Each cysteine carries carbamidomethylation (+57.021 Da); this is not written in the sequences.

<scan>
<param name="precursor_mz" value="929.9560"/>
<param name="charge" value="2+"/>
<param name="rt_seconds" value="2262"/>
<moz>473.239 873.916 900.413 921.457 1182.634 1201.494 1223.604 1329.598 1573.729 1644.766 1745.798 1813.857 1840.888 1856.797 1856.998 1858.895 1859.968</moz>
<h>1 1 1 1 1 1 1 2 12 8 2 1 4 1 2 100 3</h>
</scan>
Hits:
1. ITAPFKEGDYTYYYK (confidence 99%)
Bond coverage: 8 of 14
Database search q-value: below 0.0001
Residues whose order the peaks leave open: P4-F5, E7-D9, Y10-T11, Y13-K15
Marked peaks: 473.239 -> y3+, 900.413 -> y6+, 1201.494 -> y9+, 1223.604 -> b11+, 1329.598 -> y10+, 1573.729 -> y12+, 1644.766 -> y13+, 1745.798 -> y14+, 1858.895 -> precursor+

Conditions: Source organism: Chryseobacterium nematophagum. Protease: trypsin. Note that the instrument was timsTOF HT.